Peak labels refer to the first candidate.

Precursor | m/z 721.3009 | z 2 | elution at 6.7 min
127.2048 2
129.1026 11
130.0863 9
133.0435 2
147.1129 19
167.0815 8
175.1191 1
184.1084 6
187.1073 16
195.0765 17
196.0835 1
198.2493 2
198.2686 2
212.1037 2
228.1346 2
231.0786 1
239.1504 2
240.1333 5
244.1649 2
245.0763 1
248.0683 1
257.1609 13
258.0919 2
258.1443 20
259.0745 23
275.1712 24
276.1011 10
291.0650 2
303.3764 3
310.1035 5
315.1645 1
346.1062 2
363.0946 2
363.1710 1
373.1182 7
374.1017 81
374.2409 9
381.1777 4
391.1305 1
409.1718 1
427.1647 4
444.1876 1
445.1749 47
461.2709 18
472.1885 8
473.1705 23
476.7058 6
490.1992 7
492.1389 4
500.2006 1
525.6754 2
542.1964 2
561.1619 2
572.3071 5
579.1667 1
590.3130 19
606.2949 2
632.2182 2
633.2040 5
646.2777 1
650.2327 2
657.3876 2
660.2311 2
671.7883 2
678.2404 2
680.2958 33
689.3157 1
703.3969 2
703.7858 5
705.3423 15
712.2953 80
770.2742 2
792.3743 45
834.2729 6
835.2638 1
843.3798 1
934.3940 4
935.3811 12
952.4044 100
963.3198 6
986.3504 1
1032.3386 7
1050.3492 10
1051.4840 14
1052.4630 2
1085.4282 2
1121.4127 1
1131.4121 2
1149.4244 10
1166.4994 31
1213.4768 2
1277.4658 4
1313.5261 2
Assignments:
| m/z | ion |
|---|---|
| 129.1026 | y1-H2O |
| 130.0863 | y1-NH3 |
| 133.0435 | immonium C(cam) |
| 147.1129 | y1 |
| 187.1073 | internal SV |
| 212.1037 | b2-CH4SO |
| 228.1346 | internal VQ |
| 245.0763 | internal DE |
| 248.0683 | internal C(cam)S |
| 257.1609 | y2-H2O |
| 258.0919 | b2-H2O |
| 258.1443 | y2-NH3 |
| 259.0745 | b2-NH3 |
| 275.1712 | y2 |
| 276.1011 | b2 |
| 315.1645 | internal SVQ |
| 363.0946 | internal C(cam)SD |
| 373.1182 | b3-H2O |
| 374.1017 | b3-NH3 |
| 374.2409 | y3 |
| 391.1305 | b3 |
| 461.2709 | y4 |
| 472.1885 | b4-H2O |
| 473.1705 | b4-NH3 |
| 476.7058 | y8^2 |
| 490.1992 | b4 |
| 492.1389 | internal C(cam)SDE |
| 572.3071 | y5-H2O |
| 590.3130 | y5 |
| 632.2182 | b5-H2O |
| 633.2040 | b5-NH3 |
| 650.2327 | b5 |
| 705.3423 | y6 |
| 712.2953 | prec-H2O^2 |
| 792.3743 | y7 |
| 834.2729 | b7-H2O |
| 835.2638 | b7-NH3 |
| 934.3940 | y8-H2O |
| 935.3811 | y8-NH3 |
| 952.4044 | y8 |
| 963.3198 | b8-H2O |
| 1050.3492 | b9-H2O |
| 1051.4840 | y9 |
| 1149.4244 | b10-H2O |
| 1166.4994 | y10 |
| 1277.4658 | b11-H2O |
| 1313.5261 | y11 |
Candidates, best first:
  QM(ox)DVC(cam)SDESVQK, 99%
Modified residues: oxidation on M2 and carbamidomethylation on C5; Error: +0.8 ppm; Matched intensity: 77%; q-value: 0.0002

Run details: The enzyme used for digestion was trypsin. Precursor fragmentation: HCD.